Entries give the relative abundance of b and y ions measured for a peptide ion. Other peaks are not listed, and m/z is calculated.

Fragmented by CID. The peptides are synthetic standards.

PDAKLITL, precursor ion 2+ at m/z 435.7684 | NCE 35
<peaks>
132.1019: 17 "y(1)"
213.0870: 18 "b(2)"
233.1496: 51 "y(2)"
284.1241: 7 "b(3)"
319.6972: 4 "b(6)(2+)"
329.7285: 2 "y(6)(2+)"
346.2336: 4 "y(3)"
370.2211: 100 "b(7)(2+)"
387.2420: 2 "y(7)(2+)"
412.2191: 38 "b(4)"
525.3031: 11 "b(5)"
587.4127: 11 "y(5)"
638.3872: 61 "b(6)"
658.4498: 41 "y(6)"
739.4349: 57 "b(7)"
773.4767: 43 "y(7)"
</peaks>

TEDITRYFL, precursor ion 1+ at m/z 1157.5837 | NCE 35
<peaks>
346.1245: 1 "b(3)"
560.2562: 2 "b(5)"
598.3348: 3 "y(4)"
699.3824: 14 "y(5)"
716.3574: 14 "b(6)"
812.4665: 100 "y(6)"
879.4207: 5 "b(7)"
927.4935: 43 "y(7)"
1026.4891: 10 "b(8)"
1056.5360: 2 "y(8)"
</peaks>

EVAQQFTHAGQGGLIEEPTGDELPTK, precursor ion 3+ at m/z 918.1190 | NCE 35
<peaks>
345.2133: 17 "y(3)"
458.2973: 6 "y(4)"
479.2480: 6 "y(9)(2+)"
543.7693: 2 "y(10)(2+)"
556.2725: 1 "b(5)"
587.3399: 2 "y(5)"
599.2860: 5 "b(11)(2+)"
608.2906: 2 "y(11)(2+)"
627.7968: 2 "b(12)(2+)"
656.3074: 22 "b(13)(2+)"
664.8326: 6 "y(12)(2+)"
702.3668: 3 "y(6)"
703.3409: 9 "b(6)"
712.8495: 52 "b(14)(2+)"
721.3747: 2 "y(13)(2+)"
749.8854: 2 "y(14)(2+)"
759.3883: 5 "y(7)"
769.3915: 27 "b(15)(2+)"
778.3961: 4 "y(15)(2+)"
804.3887: 2 "b(7)"
833.9128: 50 "b(16)(2+)"
842.4254: 6 "y(16)(2+)"
860.4360: 4 "y(8)"
870.9362: 4 "y(17)(2+)"
898.4341: 91 "b(17)(2+)"
906.4547: 3 "y(18)(2+)"
941.4476: 3 "b(8)"
946.9605: 2 "b(18)(2+)"
957.4888: 100 "y(9)"
997.4843: 5 "b(19)(2+)"
1012.4847: 3 "b(9)"
1025.5081: 4 "y(20)(2+)"
1069.5061: 6 "b(10)"
1083.5085: 4 "b(21)(2+)"
1086.5314: 37 "y(10)"
1099.0422: 4 "y(21)(2+)"
1148.0298: 13 "b(22)(2+)"
1163.0715: 2 "y(22)(2+)"
1197.5647: 15 "b(11)"
1204.5719: 99 "b(23)(2+)"
1215.5740: 53 "y(11)"
1253.0983: 2 "b(24)(2+)"
1254.5862: 3 "b(12)"
1262.6194: 5 "y(24)(2+)"
1303.6221: 4 "b(25)(2+)"
1311.6077: 6 "b(13)"
1312.1536: 3 "y(25)(2+)"
1328.6580: 18 "y(12)"
1424.6917: 9 "b(14)"
1537.7758: 3 "b(15)"
1666.8184: 2 "b(16)"
1795.8610: 2 "b(17)"
</peaks>